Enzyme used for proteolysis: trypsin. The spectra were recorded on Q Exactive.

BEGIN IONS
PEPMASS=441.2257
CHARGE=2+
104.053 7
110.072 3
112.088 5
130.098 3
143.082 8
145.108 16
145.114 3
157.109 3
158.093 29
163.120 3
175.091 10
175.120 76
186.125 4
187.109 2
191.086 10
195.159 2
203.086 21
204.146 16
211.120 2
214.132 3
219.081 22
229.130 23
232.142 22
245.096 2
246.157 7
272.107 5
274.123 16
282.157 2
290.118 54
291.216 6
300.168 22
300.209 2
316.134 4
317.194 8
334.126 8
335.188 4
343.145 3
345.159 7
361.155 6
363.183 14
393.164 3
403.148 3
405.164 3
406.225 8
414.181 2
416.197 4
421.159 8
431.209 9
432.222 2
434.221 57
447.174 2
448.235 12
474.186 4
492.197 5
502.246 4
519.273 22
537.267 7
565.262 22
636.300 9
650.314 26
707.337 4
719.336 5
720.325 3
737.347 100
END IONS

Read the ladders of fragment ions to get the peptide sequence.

With m/z 441.2257 and charge 2+, the precursor has a neutral mass of 880.437 Da.

Beginning at water plus a proton (19.018), read the y ions from the C-terminus:
y1 175.120: +156.102 = R
y2 246.157: +71.037 = A
y3 317.194: +71.037 = A
y4 448.235: +131.041 = M
y5 519.273: +71.038 = A
y6 650.314: +131.041 = M
The whole peptide (MH+) lies 231.13 above the last y ion, matching S with the terminal +144.10

b series | from N-terminus | start H+ (1.007):
b1 232.142: +231.135 = S with the terminal +144.10
b2 363.183: +131.041 = M
b3 434.221: +71.038 = A
b4 565.262: +131.041 = M
b5 636.300: +71.038 = A
b6 707.337: +71.037 = A
Last b ion to whole peptide (MH+, less water): 156.10 = R

The match is [iTRAQ4plex]-SMAMAAR (calculated mass 880.438 Da).

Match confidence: confident
Peak labels:
y1 +R	175.120
y2 +A	246.157
y3 +A	317.194
y4 +M	448.235
y5 +A	519.273
y6 +M	650.314
b1 +[iTRAQ4plex]-S	232.142
b2 +M	363.183
b3 +A	434.221
b4 +M	565.262
b5 +A	636.300
b6 +A	707.337
y1-H2O	157.109
y1-NH3	158.093
y2-NH3	229.130
y3-NH3	300.168
y4-NH3	431.209
y5-NH3	502.246
a1	204.146
a2	335.188
a3	406.225
a4	537.267
precursor-H2O^2	432.222
AA internal	143.082
MA-CO internal	175.091
MA internal	203.086
AMA internal	274.123
MAM internal	334.126
AMAA internal	345.159
MAMA internal	405.164
imm. M	104.053
imm. R-NH3	112.088